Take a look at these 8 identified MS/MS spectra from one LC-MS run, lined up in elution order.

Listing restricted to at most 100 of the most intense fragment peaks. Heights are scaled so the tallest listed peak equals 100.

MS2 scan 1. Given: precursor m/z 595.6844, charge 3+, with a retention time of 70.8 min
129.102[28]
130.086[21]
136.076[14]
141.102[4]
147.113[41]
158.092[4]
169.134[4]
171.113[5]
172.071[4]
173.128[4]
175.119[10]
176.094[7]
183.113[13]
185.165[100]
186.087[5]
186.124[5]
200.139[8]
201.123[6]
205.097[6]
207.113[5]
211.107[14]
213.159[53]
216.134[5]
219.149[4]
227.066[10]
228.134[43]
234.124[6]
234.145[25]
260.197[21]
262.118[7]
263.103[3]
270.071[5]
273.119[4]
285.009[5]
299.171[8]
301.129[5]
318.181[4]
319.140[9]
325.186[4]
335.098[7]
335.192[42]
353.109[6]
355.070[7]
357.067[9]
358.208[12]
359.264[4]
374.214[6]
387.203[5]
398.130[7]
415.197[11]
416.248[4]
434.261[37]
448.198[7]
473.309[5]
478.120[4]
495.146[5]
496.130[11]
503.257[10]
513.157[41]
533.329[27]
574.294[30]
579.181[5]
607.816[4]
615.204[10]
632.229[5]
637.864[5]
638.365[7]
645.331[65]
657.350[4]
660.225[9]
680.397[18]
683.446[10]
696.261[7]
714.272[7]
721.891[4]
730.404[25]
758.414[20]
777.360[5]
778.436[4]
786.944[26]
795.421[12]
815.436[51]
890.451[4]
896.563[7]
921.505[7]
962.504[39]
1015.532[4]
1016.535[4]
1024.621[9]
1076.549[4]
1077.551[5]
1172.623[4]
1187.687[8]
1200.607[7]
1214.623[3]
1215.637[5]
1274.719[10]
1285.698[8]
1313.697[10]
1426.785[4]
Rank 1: IVIGQSYQGRPLNVLK
How sure: very high
Next best: nothing close
Formula: C81H137N23O22 | Precursor mass error: +0.3 ppm | Protein match: Carboxypeptidase A1 (cpa5, A0A8C4HYF2) | Species: Dicentrarchus labrax | Order not fixed by the main ion series: I1-V2, G4-Q5, G9-R10, P11-L12
Interpreted peaks:
y1-H2O: 129.102
y1-NH3: 130.086
Y immonium: 136.076
y1: 147.113
a2: 185.165
b2: 213.159
y2: 260.197
internal-GQS: 273.119
internal-IGQ: 299.171
internal-PLN: 325.186
y3: 359.264
y4: 473.309
y11++: 637.864
y11++ isotope: 638.365
y6: 683.446
y13-NH3++: 721.891
y13++: 730.404
y14-NH3++: 778.436
y14++: 786.944
y8: 896.563
y9: 1024.621
y10: 1187.687
y11: 1274.719
b13: 1426.785

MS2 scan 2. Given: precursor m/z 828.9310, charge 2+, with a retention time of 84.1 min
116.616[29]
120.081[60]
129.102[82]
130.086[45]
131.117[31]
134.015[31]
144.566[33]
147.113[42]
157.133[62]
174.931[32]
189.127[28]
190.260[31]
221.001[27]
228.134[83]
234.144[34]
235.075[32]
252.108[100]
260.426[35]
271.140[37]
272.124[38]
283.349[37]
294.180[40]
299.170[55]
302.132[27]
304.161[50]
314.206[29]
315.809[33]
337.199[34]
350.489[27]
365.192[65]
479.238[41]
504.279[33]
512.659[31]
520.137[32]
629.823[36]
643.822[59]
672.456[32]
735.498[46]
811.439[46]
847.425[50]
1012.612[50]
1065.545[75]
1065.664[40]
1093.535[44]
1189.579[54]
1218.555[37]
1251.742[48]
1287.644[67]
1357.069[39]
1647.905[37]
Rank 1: GGHINLTMLGAMQVSK
How sure: high
Next best: nothing close
Formula: C70H121N21O21S2 | Precursor mass error: -0.8 ppm | Protein match: Succinyl-CoA:3-ketoacid-coenzyme A transferase (oxct1a, A0A8C4H571) | Species: Dicentrarchus labrax | Order not fixed by the main ion series: G1-H3, L6-A11, M12-V14
Interpreted peaks:
y1-H2O: 129.102
y1-NH3: 130.086
y1: 147.113
y2: 234.144
b3: 252.108
a4: 337.199
b4: 365.192
b5: 479.238
b11: 1065.545

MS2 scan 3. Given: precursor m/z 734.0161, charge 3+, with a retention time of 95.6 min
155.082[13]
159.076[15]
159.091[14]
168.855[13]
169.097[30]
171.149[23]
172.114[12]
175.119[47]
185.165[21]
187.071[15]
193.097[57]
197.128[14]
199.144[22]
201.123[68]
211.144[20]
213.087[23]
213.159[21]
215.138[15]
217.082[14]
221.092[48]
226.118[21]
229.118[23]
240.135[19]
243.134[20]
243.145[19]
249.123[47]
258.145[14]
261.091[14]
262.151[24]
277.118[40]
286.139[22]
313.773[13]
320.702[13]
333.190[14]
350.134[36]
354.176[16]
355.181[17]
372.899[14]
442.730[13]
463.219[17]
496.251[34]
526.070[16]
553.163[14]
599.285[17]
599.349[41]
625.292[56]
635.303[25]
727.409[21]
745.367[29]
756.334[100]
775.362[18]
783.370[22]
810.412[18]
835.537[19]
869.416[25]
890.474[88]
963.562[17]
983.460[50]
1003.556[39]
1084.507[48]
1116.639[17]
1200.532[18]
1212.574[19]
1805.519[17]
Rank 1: FESSALPAGQQTNLMEYASR
How sure: very high
Next best: nothing close
Formula: C94H146N26O33S | Precursor mass error: -0.1 ppm | Protein match: Heat shock protein 75 kDa, mitochondrial (trap1, A0A8P4GB56) | Species: Dicentrarchus labrax | Order not fixed by the main ion series: F1-E2, S3-L6, P7-Q10
Interpreted peaks:
y1: 175.119
internal-PAG: 226.118
a2: 249.123
y2: 262.151
b2: 277.118
y3: 333.190
internal-PAGQ: 354.176
y4: 496.251
y5: 625.292
b6: 635.303
y6: 756.334
y14++: 783.370
y7: 869.416
y8: 983.460
y9: 1084.507
y10: 1212.574

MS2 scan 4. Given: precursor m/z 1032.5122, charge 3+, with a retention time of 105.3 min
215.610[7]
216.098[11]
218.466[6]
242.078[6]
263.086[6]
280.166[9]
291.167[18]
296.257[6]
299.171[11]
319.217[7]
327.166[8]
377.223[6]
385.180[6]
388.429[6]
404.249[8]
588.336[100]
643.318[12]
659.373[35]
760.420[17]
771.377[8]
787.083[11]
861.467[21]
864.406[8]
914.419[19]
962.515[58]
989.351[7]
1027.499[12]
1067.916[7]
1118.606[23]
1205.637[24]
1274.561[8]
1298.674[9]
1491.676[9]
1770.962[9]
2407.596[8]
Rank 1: AAVSQWQQQSYLDSGIQSGVTTTAPSLSGK
How sure: high
Next best: nothing close
Formula: C133H211N37O48 | Precursor mass error: -1.9 ppm | Protein match: Catenin beta-1 (LOC127357703, A0A8C4HXS3) | Species: Dicentrarchus labrax | Order not fixed by the main ion series: A1-W6, S10-Q17, G19-V20, P25-S26, S28-K30
Interpreted peaks:
internal-SQ: 216.098
y3: 291.167
internal-GIQ: 299.171
internal-QQQ: 385.180
y4: 404.249
y6: 588.336
b6: 643.318
y7: 659.373
y8: 760.420
b7: 771.377
y9: 861.467
y10: 962.515
b9: 1027.499
y12: 1118.606
y13: 1205.637

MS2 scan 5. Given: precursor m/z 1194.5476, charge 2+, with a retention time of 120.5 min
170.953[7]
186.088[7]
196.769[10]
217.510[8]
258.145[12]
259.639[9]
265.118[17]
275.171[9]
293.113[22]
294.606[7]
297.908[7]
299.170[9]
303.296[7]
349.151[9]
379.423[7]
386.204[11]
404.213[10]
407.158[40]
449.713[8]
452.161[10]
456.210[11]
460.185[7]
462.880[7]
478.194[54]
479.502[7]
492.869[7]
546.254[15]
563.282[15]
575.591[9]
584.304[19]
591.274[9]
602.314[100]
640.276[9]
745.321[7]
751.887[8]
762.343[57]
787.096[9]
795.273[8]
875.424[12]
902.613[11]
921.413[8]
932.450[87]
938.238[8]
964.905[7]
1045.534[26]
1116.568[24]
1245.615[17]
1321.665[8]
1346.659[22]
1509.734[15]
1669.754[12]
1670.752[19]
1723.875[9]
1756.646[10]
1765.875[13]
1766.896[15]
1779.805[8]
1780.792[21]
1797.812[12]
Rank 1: YENAIQC(cam)YTEAIGLC(cam)PTEQK
How sure: very high
Next best: nothing close
Formula: C102H158N26O36S2 | Precursor mass error: +1.4 ppm | Order not fixed by the main ion series: Y1-E2, P16-T17, Q19-K20
Interpreted peaks:
internal-NA: 186.088
y2-NH3: 258.145
a2: 265.118
y2: 275.171
b2: 293.113
internal-NAI: 299.170
y3-H2O: 386.204
y3: 404.213
b3: 407.158
internal-QC(cam)Y: 452.161
internal-PTEQ: 456.210
b4-H2O: 460.185
b4: 478.194
a5: 563.282
y5-H2O: 584.304
b5: 591.274
y5: 602.314
y6-NH3: 745.321
y6: 762.343
y7: 875.424
y8: 932.450
y9: 1045.534
y10: 1116.568
y11: 1245.615
y12: 1346.659
y13: 1509.734
y14: 1669.754
y14 isotope: 1670.752
y15-H2O: 1779.805
y15-NH3: 1780.792
y15: 1797.812

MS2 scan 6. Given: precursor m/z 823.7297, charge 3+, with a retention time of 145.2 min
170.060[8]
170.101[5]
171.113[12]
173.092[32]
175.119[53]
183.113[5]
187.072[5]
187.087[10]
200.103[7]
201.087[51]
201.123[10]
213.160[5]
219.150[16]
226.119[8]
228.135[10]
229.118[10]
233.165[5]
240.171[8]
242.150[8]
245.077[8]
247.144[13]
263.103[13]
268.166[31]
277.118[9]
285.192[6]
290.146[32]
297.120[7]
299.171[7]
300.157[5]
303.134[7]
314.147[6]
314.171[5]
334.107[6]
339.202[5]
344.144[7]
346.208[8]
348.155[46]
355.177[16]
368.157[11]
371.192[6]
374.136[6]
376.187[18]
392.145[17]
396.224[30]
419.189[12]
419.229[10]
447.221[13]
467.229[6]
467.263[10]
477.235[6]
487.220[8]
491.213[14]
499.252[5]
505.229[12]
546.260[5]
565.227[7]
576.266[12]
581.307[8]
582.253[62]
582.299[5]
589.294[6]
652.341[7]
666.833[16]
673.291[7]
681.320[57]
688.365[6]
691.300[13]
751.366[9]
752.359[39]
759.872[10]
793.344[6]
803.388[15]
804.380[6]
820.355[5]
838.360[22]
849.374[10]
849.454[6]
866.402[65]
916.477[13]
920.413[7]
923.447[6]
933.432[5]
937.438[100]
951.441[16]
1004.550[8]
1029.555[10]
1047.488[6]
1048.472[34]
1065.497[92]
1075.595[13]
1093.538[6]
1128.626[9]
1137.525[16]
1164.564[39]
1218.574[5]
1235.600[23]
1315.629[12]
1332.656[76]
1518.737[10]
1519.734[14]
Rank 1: AEFVEDFIWPAVQANAVYEDR
How sure: very high
Next best: nothing close
Formula: C114H161N27O35 | Precursor mass error: +1.0 ppm | Order not fixed by the main ion series: A1-E2
Interpreted peaks:
internal-AV: 171.113
a2: 173.092
y1: 175.119
internal-QA: 200.103
b2: 201.087
internal-VE-CO: 201.123
internal-FV-CO: 219.150
internal-VQ: 228.135
internal-VE: 229.118
internal-ED: 245.077
internal-FV: 247.144
internal-DF: 263.103
internal-PAV: 268.166
internal-EF: 277.118
y2: 290.146
internal-AVQ: 299.171
internal-QAN: 314.147
internal-VED: 344.144
b3: 348.155
internal-WPA: 355.177
internal-EDF-H2O: 374.136
internal-EFV: 376.187
internal-EDF: 392.145
internal-PAVQ: 396.224
y3: 419.189
a4: 419.229
b4: 447.221
internal-PAVQA: 467.263
internal-FVED: 491.213
internal-EFVE: 505.229
y4-NH3: 565.227
b5: 576.266
internal-PAVQAN: 581.307
y4: 582.253
y12++: 666.833
y5: 681.320
b6: 691.300
y6: 752.359
y13++: 759.872
b7-H2O: 820.355
b7: 838.360
y7-NH3: 849.374
y7: 866.402
y8-NH3: 920.413
a8: 923.447
b8-H2O: 933.432
y8: 937.438
b8: 951.441
y9-H2O: 1047.488
y9-NH3: 1048.472
y9: 1065.497
b9: 1137.525
y10: 1164.564
y11-NH3: 1218.574
y11: 1235.600
y12-NH3: 1315.629
y12: 1332.656
y13: 1518.737
y13 isotope: 1519.734

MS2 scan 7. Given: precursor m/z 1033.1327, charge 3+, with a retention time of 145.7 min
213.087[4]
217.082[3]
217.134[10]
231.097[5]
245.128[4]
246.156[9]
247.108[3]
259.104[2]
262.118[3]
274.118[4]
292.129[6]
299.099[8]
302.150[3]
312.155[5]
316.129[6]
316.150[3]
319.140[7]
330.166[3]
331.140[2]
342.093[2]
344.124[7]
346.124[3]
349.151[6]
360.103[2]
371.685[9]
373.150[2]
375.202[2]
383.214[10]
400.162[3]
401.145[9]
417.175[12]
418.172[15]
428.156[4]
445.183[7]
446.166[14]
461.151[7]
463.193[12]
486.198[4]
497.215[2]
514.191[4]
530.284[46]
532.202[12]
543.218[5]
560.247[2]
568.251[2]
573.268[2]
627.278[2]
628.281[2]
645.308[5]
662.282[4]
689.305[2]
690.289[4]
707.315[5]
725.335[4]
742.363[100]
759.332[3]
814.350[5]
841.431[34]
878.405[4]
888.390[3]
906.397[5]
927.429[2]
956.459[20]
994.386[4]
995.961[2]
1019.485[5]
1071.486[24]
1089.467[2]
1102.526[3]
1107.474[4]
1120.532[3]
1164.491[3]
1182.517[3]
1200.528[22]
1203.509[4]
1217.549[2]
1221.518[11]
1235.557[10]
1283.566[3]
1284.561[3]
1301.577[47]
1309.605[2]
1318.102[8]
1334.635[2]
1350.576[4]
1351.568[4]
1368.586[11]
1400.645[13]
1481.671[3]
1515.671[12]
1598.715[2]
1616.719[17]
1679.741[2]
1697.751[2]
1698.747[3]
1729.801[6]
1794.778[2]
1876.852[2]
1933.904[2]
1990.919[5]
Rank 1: SGFGNPFGDDLGGFLTDVTEDDVPDFHAR
How sure: very high
Next best: nothing close
Formula: C137H193N35O48 | Precursor mass error: +0.8 ppm | Protein match: Fibrinogen C-terminal domain-containing protein (fga, A0A8C4DM08) | Species: Dicentrarchus labrax | Order not fixed by the main ion series: S1-F3, G8-D10, A28-R29
Interpreted peaks:
internal-PD: 213.087
internal-TD: 217.082
internal-PF-CO: 217.134
internal-TE: 231.097
internal-PF: 245.128
y2: 246.156
internal-GFG: 262.118
b3-H2O: 274.118
b3: 292.129
internal-PFG: 302.150
internal-DVP: 312.155
internal-TDV: 316.150
internal-FGN: 319.140
internal-LTD: 330.166
b4-H2O: 331.140
internal-EDD-H2O: 342.093
internal-TED: 346.124
b4: 349.151
internal-EDD: 360.103
y6++: 371.685
internal-LGGF: 375.202
y3: 383.214
internal-DFH: 400.162
internal-PFGD: 417.175
b5-H2O: 445.183
b5-NH3: 446.166
internal-TEDD: 461.151
b5: 463.193
internal-PDFH: 497.215
y4: 530.284
internal-PFGDD: 532.202
b6-NH3: 543.218
b6: 560.247
internal-PDFHA: 568.251
y5-NH3: 628.281
y5: 645.308
b7-H2O: 689.305
b7-NH3: 690.289
b7: 707.315
y6-NH3: 725.335
y6: 742.363
y7: 841.431
y8: 956.459
b10: 994.386
y18++: 995.961
y9: 1071.486
b11-H2O: 1089.467
b11: 1107.474
b12: 1164.491
y10-H2O: 1182.517
y10: 1200.528
b13-H2O: 1203.509
b13: 1221.518
y11-H2O: 1283.566
y11-H2O isotope: 1284.561
y11: 1301.577
y24++: 1318.102
b14-H2O: 1350.576
b14-NH3: 1351.568
b14: 1368.586
y12: 1400.645
b15: 1481.671
y13: 1515.671
y14-H2O: 1598.715
y14: 1616.719
b17-H2O: 1679.741
b17: 1697.751
b17 isotope: 1698.747
y15: 1729.801
y17: 1933.904
y18: 1990.919

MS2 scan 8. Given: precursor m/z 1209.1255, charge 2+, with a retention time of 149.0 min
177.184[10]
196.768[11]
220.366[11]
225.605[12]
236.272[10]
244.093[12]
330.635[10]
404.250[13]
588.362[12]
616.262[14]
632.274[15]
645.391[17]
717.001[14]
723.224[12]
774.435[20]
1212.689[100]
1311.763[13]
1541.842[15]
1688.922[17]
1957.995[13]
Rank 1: LDLGSNEFTEVPEVLEQLSGIK
How sure: high
Next best: nothing close
Formula: C107H173N25O38 | Precursor mass error: -0.4 ppm | Protein match: Erbb2 interacting protein (erbin, A0A8C4EQU0) | Species: Dicentrarchus labrax | Order not fixed by the main ion series: L1-E7, T9-E10, P12-L15, Q17-L18, S19-K22
Interpreted peaks:
internal-NE: 244.093
y4: 404.250
y6: 645.391
y7: 774.435
y11: 1212.689
y12: 1311.763
y14: 1541.842
y15: 1688.922

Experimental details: Biological source: Dicentrarchus labrax. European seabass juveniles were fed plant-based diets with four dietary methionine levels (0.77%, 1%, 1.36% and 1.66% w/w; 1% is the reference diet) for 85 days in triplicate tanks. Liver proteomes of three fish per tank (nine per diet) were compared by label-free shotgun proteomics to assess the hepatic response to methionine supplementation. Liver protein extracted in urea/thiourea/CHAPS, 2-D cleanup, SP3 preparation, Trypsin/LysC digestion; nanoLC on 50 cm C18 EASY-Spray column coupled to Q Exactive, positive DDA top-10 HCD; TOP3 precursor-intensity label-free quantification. The sample: material: liver; time: 85 days of feeding. Digestion enzyme: trypsin. Instrument for these spectra: Q Exactive.